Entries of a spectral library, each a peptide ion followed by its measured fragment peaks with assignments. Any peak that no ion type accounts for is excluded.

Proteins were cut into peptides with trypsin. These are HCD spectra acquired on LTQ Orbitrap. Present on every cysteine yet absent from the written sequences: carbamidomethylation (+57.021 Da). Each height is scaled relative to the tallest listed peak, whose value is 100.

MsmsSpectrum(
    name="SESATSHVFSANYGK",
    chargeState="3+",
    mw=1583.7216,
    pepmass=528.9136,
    mz=np.array([120.081, 129.102, 130.086, 136.076, 147.113, 186.124, 189.087, 204.134, 217.081, 367.195, 481.242, 511.762, 552.274, 639.310, 641.319, 684.833, 685.335, 786.385, 885.451]),
    rel_int=np.array([72, 64, 16, 82, 54, 24, 100, 33, 63, 8, 10, 9, 7, 11, 8, 23, 33, 44, 23]),
    ion=["imm. F", "y1-H2O", "y1-NH3", "imm. Y", "y1", "y2-H2O", "a2", "y2", "b2", "y3", "y4", "y9^2+", "y5", "y6", "y12^2+", "y13^2+", "y13^2+ iso1", "y7", "y8"]
)
Match probability: 0.99

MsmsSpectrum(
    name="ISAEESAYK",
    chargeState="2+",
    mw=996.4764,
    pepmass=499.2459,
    mz=np.array([129.102, 130.087, 131.082, 136.076, 141.066, 147.113, 159.076, 173.093, 173.128, 183.113, 189.087, 199.071, 201.087, 201.123, 217.082, 254.151, 259.092, 270.108, 288.119, 310.176, 381.212, 417.160, 468.247, 597.288, 708.322, 726.329, 797.368, 866.394, 884.400]),
    rel_int=np.array([15, 6, 10, 65, 3, 13, 9, 5, 44, 12, 11, 17, 5, 27, 4, 5, 2, 3, 4, 16, 9, 6, 14, 15, 5, 17, 56, 8, 100]),
    ion=["y1-H2O", "y1-NH3", "internal-SA-CO", "imm. Y", "internal-SA-H2O", "y1", "internal-SA", "internal-AE-CO", "a2", "b2-H2O", "internal-ES-CO", "internal-ES-H2O", "internal-AE", "b2", "internal-ES", "b3-H2O", "internal-EE", "internal-SAE-H2O", "internal-SAE", "y2", "y3", "internal-SAEE", "y4", "y5", "y6-H2O", "y6", "y7", "y8-H2O", "y8"]
)
Match probability: 0.99

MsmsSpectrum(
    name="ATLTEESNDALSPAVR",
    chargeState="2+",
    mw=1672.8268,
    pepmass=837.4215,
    mz=np.array([173.093, 175.119, 268.165, 387.227, 442.281, 529.313, 642.398, 713.430, 942.500, 1029.534, 1158.576, 1287.623, 1388.673]),
    rel_int=np.array([31, 46, 55, 22, 63, 80, 47, 32, 43, 100, 99, 82, 68]),
    ion=["b2", "y1", "b3-H2O", "b4", "y4", "y5", "y6", "y7", "y9", "y10", "y11", "y12", "y13"]
)
Match probability: 0.99

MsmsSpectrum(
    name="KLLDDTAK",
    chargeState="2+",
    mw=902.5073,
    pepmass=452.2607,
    mz=np.array([129.102, 130.086, 130.107, 147.113, 201.123, 218.150, 319.198, 434.233, 443.744, 549.255, 662.332, 775.415]),
    rel_int=np.array([100, 24, 5, 44, 8, 14, 5, 7, 7, 9, 30, 28]),
    ion=["y1-H2O", "y1-NH3", "y1-H2O iso1", "y1", "y2-NH3", "y2", "y3", "y4", "prec-NH3^2+", "y5", "y6", "y7"]
)
Match probability: 0.99

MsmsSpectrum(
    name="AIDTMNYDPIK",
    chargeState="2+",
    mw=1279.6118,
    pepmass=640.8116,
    mz=np.array([129.102, 130.087, 136.075, 147.113, 157.134, 183.149, 185.129, 189.088, 201.124, 211.145, 217.082, 229.120, 260.196, 300.157, 357.250, 472.278, 635.350, 749.386, 880.426, 981.478, 1078.497, 1079.495, 1096.497]),
    rel_int=np.array([20, 9, 25, 25, 100, 4, 25, 4, 9, 6, 8, 7, 7, 8, 42, 5, 4, 17, 10, 10, 8, 8, 33]),
    ion=["y1-H2O", "y1-NH3", "imm. Y", "y1", "a2", "internal-PI-CO", "b2", "internal-DT-CO", "internal-ID-CO", "internal-PI", "internal-DT", "internal-ID", "y2", "b3", "y3", "y4", "y5", "y6", "y7", "y8", "y9-H2O", "y9-H2O iso1", "y9"]
)
Match probability: 0.99